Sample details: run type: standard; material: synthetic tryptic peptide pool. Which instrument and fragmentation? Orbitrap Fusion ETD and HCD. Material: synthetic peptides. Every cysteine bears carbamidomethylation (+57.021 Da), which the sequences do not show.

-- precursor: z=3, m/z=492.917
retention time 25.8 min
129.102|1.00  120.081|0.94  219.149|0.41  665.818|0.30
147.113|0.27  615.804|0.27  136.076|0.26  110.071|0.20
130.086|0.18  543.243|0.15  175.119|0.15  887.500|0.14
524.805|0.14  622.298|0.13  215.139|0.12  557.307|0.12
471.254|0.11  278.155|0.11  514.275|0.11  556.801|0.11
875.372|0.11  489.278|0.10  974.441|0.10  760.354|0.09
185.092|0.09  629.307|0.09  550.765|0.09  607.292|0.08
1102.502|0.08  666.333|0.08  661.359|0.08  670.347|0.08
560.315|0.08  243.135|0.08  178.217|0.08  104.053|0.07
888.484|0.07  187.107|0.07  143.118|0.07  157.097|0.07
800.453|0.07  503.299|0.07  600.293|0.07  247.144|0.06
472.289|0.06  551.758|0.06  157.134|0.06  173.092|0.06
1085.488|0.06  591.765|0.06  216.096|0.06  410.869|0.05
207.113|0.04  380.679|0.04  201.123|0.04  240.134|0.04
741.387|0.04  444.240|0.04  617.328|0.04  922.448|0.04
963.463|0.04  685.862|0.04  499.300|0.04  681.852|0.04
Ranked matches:
#1 FVKQVDMDHVMK (0.99)
Modifications: none
Chemical formula: C65H105N17O18S2
Intensity explained: 64%
Residues the ladder does not order: F1-V2
Ion assignments: immonium M (104.053), immonium H (110.071), immonium F (120.081), y1-H2O (129.102), y1-NH3 (130.086), y1 (147.113), a2 (219.149), b2 (247.144), y2 (278.155), y6++ (380.679), y10+++ (410.869), KQVD internal (471.254), b4 (503.299), y4 (514.275), y9-NH3++ (543.243), b9++ (550.765), y9++ (551.758), b10++ (600.293), y10-NH3++ (607.292), y10++ (615.804), y5 (629.307), b11++ (665.818), y6 (760.354), y7 (875.372), b8 (963.463), y8 (974.441), y9-NH3 (1085.488), y9 (1102.502)